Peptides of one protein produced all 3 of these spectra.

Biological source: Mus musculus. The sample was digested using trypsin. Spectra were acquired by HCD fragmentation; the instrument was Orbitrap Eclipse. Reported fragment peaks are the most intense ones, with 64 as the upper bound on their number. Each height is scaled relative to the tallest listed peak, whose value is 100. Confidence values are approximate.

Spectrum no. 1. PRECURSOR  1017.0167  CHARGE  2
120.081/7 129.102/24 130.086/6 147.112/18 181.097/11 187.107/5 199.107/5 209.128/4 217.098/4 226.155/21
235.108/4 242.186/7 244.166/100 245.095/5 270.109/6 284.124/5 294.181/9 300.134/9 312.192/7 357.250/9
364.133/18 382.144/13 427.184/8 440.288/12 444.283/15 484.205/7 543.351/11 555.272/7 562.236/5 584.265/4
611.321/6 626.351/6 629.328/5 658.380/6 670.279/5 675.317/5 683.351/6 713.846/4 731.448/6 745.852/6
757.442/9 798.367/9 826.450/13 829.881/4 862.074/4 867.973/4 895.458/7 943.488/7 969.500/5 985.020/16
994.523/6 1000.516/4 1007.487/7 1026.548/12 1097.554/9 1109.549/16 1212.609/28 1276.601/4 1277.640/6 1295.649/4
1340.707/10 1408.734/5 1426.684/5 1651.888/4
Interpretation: FSM(ox)PTLKGEGPDVDVSLPK
Assignment confidence: secure
Could also be: n/a
Annotated peaks: immonium F at 120.081, y1-H2O at 129.102, y1-NH3 at 130.086, y1 at 147.112, int. PT-H2O at 181.097, int. VS at 187.107, int. PT at 199.107, b2-H2O at 217.098, y2-H2O at 226.155, b2 at 235.108, int. LK at 242.186, y2 at 244.166, int. M(ox)P at 245.095, int. GPD at 270.109, int. EGP at 284.124, int. PTL-H2O at 294.181, int. PTL at 312.192, y3 at 357.250, b3-H2O at 364.133, b3 at 382.144, int. PDVD at 427.184, int. PTLK at 440.288, y4 at 444.283, y5 at 543.351, b5-H2O at 562.236, int. PTLKGE at 626.351, b6-CH4SO at 629.328, y6 at 658.380, b6-H2O at 675.317, b14++ at 745.852, y7 at 757.442, y16++ at 826.450, y18++ at 943.488, parent-CH4SO++ at 985.020, b10-CH4SO at 1000.516, b9 at 1007.487, y10 at 1026.548, y12 at 1212.609, b12 at 1276.601, y13 at 1340.707, b14-CH4SO at 1426.684, y16 at 1651.888

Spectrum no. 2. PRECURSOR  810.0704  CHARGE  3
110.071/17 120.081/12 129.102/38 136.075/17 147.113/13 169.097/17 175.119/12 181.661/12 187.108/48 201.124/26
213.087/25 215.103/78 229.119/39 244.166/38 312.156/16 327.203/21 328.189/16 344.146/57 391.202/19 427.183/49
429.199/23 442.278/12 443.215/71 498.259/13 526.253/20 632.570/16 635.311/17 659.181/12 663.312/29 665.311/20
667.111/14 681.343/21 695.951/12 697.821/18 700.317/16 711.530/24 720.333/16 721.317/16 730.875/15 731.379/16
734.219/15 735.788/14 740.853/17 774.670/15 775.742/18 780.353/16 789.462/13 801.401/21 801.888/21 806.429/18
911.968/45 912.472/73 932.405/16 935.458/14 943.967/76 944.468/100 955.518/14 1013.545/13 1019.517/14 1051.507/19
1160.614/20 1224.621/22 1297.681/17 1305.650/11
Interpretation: VDIDVPDVDVHGPDWHLKM(ox)PK
Assignment confidence: secure
Could also be: n/a
Annotated peaks: immonium H at 110.071, y1-H2O at 129.102, y1 at 147.113, a2 at 187.108, b2 at 215.103, y2 at 244.166, int. DVP at 312.156, y3-CH4SO at 327.203, b3 at 328.189, int. DID at 344.146, y3 at 391.202, int. DVPD at 427.183, int. DVDV at 429.199, b4 at 443.215, int. PDVDV at 526.253, int. PDVDVH at 663.312, y11++ at 681.343, y12++ at 730.875, y12++ isotope at 731.379, y16-CH4SO++ at 911.968, y16-CH4SO++ isotope at 912.472, y16-NH3++ at 935.458, y16++ at 943.967, y16++ isotope at 944.468, y7 at 955.518, y10 at 1224.621, y11-CH4SO at 1297.681

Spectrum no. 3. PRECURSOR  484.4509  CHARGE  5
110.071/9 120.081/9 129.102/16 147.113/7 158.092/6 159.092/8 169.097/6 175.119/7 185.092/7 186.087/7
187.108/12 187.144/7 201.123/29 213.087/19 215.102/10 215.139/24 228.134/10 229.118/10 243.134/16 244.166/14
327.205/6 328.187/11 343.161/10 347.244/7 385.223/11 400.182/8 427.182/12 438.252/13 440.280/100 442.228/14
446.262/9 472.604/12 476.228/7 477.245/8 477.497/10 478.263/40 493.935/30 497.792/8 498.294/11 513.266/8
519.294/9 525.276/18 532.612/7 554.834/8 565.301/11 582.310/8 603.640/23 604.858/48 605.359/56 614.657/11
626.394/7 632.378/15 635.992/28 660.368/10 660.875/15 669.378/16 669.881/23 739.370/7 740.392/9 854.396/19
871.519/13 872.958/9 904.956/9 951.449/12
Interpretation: VDINAPDVDVRGPDWHLKM(ox)PK
Assignment confidence: secure
Could also be: n/a
Annotated peaks: immonium H at 110.071, y1-H2O at 129.102, y1 at 147.113, immonium W at 159.092, a2 at 187.108, b2 at 215.102, y2 at 244.166, y3-CH4SO at 327.205, b3 at 328.187, int. DIN at 343.161, y6++ at 385.223, int. PDVD at 427.182, b4 at 442.228, y7-CH4SO++ at 446.262, y7++ at 478.263, y12+++ at 493.935, b5 at 513.266, y4 at 519.294, y14+++ at 565.301, y15+++ at 603.640, y5 at 632.378, y16+++ at 635.992, y12++ at 740.392, y15-CH4SO++ at 872.958, y15++ at 904.956

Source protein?
AHNAK nucleoprotein (Ahnak, E9Q616).